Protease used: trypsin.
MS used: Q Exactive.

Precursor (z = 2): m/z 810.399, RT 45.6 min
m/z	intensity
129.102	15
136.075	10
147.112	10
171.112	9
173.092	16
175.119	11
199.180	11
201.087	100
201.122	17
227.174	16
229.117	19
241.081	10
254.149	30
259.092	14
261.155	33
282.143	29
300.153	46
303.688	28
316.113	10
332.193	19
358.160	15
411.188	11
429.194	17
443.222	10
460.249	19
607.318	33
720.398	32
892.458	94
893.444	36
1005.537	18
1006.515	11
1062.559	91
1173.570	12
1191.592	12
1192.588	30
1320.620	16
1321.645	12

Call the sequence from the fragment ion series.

The precursor at m/z 810.399 with charge 2+ has a neutral mass of 1618.783 Da.

y-ion series, C-terminus onward, starting at 19.018 (water plus a proton):
y1 147.112: +128.094 = K
y2 261.155: +114.043 = N
y3 332.193: +71.038 = A
y4 460.249: +128.056 = Q
y5 607.318: +147.069 = F
y6 720.398: +113.080 = L/I
y8 892.458: +172.060 = a gap that may be D + G (this step gives no order)
y9 1005.537: +113.079 = L/I
y10 1062.559: +57.022 = G
y11 1191.592: +129.033 = E
y12 1320.620: +129.028 = E
Last y ion to whole peptide (MH+): 299.17 = a gap that may be L/I + W (this step gives no order)

Here is the b series, read from the N-terminus and starting from a proton (1.007):
b2 201.087: +200.080 = a gap that may be A + E (this step gives no order)
b3 300.153: +99.066 = V
b4 429.194: +129.041 = E

Sequence with mass gaps: <200.080>VEEGL<172.060>LFQANK. L stands for leucine or isoleucine, which have the same mass.

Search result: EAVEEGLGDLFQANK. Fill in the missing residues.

- EA: calculated 200.080, observed 200.080
- GD: calculated 172.048, observed 172.060
The peptide's calculated mass is 1618.784 Da.

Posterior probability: 99%
Annotation:
ion	m/z
y1-H2O	129.10
y1	147.11
int. AV	171.11
a2	173.09
b2	201.09
int. VE-CO	201.12
int. VE	229.12
int. EE-H2O	241.08
int. EE	259.09
y2	261.16
b3-H2O	282.14
b3	300.15
int. EEG	316.11
y3	332.19
int. VEE	358.16
b4-H2O	411.19
b4	429.19
y4-NH3	443.22
y4	460.25
y5	607.32
y6	720.40
y8	892.46
y9	1005.54
y10	1062.56
y11-H2O	1173.57
y11	1191.59
y12	1320.62